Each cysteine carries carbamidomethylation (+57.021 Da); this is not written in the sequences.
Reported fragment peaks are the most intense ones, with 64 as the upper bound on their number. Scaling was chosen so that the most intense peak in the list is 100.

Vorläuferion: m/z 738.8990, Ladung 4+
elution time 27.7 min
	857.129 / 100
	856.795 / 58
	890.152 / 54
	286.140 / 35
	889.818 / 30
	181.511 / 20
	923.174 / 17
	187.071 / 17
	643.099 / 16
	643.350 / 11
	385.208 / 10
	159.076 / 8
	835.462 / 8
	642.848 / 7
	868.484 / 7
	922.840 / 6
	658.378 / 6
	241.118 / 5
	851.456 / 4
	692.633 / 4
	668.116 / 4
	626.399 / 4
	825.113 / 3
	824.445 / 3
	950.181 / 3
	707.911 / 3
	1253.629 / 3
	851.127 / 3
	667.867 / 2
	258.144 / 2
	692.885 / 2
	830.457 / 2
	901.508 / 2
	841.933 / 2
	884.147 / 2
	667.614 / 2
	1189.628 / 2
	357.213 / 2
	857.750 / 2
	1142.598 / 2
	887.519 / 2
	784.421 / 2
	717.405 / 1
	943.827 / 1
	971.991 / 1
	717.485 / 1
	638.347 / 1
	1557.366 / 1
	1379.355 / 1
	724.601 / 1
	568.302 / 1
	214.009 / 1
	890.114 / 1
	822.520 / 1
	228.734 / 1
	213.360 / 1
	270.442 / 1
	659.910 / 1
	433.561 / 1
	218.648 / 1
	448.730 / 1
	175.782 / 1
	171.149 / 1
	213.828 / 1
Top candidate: DAVVPPLAIRPARVEDHDDM(+15.99)LPILQR
Match probability: 90%
Elemental formula: C129H214N38O39S; Matched intensity: 72%; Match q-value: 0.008; Source protein: Cilia- and flagella-associated protein 61 (CFAP61, A8IF44); Location: 161-186; Observed mass: 2951.567 Da; Residues the ladder does not order: D1-A2, P6-D16, H17-L21, P22-L24, Q25-R26
Identified fragments: 857.129 y22+++ 13C, 856.795 y22+++, 890.152 y23+++ 13C, 286.140 b3, 889.818 y23+++, 923.174 y24+++ 13C, 187.071 b2, 385.208 b4, 159.076 a2, 922.840 y24+++, 668.116 y23++++ 13C2, 626.399 y5, 824.445 y21+++, 1253.629 y10, 667.867 y23++++ 13C, 258.144 a3, 884.147 b24+++, 667.614 y23++++, 1189.628 y10-CH4SO, 357.213 a4, 822.520 y7-CH4SO

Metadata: Source species: Chlamydomonas reinhardtii. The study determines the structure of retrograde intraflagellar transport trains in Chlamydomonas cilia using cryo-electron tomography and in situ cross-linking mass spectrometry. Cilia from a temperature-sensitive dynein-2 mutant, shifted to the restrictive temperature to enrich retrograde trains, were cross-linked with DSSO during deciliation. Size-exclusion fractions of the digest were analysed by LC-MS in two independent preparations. Experimental condition: strain: CC-4422 (dhc1b-3, mt+); genotype: dhc1b-3 temperature-sensitive dynein-2 heavy chain mutant; material: cilia; treatment: 34 °C for 10 hours, in situ DSSO cross-linking; medium: Tris-acetate-phosphate (TAP); extract: DSSO cross-linked peptides, size exclusion chromatography fraction; fraction: SEC A4. For digestion, trypsin was used. Measured on Orbitrap Eclipse.